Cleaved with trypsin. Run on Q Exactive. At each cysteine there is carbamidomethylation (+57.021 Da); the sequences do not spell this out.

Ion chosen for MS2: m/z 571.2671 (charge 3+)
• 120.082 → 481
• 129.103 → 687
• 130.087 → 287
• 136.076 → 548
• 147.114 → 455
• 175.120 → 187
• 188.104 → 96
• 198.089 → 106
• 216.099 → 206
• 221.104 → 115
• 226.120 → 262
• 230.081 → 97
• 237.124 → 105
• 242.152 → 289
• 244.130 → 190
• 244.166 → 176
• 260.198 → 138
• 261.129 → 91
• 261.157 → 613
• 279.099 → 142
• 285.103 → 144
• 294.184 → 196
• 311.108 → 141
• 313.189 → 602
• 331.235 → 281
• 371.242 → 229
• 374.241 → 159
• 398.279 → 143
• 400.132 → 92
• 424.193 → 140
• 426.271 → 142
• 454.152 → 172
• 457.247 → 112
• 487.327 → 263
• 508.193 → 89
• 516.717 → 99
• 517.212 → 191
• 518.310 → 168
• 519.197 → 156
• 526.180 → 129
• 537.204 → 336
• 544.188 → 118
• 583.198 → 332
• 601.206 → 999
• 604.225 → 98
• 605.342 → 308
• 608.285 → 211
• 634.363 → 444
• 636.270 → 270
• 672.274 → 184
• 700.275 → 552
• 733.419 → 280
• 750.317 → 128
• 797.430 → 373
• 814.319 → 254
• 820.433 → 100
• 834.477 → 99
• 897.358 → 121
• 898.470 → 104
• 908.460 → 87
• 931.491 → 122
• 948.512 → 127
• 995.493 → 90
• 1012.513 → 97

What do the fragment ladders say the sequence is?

Converting the precursor at m/z 571.2671 (3+) to neutral mass gives 1710.779 Da.

y series, read from the C-terminus, starting from water plus a proton (19.018):
y1 147.114: +128.096 = K
y2 261.157: +114.043 = N
y3 374.241: +113.084 = L/I
y4 487.327: +113.086 = L/I
y5 634.363: +147.036 = M(+15.99)
y6 797.430: +163.067 = Y
y7 898.470: +101.040 = T
y8 1012.513: +114.043 = N
Step from the final y ion to the whole peptide (MH+): 699.27 = residues not identified by this step

b series, N-terminal residue first, counted from a proton (1.007):
b2 285.103: +284.096 = tentatively H + M(+15.99), order unknown
b3 400.132: +115.029 = D
b5 544.188: +144.056 = tentatively G + S, order unknown
b6 601.206: +57.018 = G
b7 700.275: +99.069 = V
b8 814.319: +114.044 = N

Result: <gap 284.096>D<gap 144.056>GVNTYM[Oxidation]LLNK, incomplete where a mass is shown. Any L could be I.

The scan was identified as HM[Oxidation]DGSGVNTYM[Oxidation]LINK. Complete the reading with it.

284.096 = HM[Oxidation] (calculated 284.094)
144.056 = GS (calculated 144.053)
Whole peptide: calculated 1710.771 Da, measured 1710.779.

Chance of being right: 0.99
Ions assigned: 147.114 y1, 261.157 y2, 374.241 y3, 487.327 y4, 244.166 y4++, 634.363 y5, 797.430 y6, 898.470 y7, 1012.513 y8, 285.103 b2, 400.132 b3, 544.188 b5, 601.206 b6, 700.275 b7, 814.319 b8, 129.103 y1-H2O, 130.087 y1-NH3, 244.130 y2-NH3, 834.477 y7-CH4SO, 995.493 y8-NH3, 221.104 b2-CH4SO, 526.180 b5-H2O, 537.204 b6-CH4SO, 583.198 b6-H2O, 750.317 b8-CH4SO, 897.358 b9-H2O, 604.225 b11-H2O++, 188.104 internal-NT-CO, 198.089 internal-NT-H2O, 216.099 internal-NT, 261.129 internal-M[Oxidation]L, 311.108 internal-YM[Oxidation], 424.193 internal-YM[Oxidation]L, 136.076 imm(Y)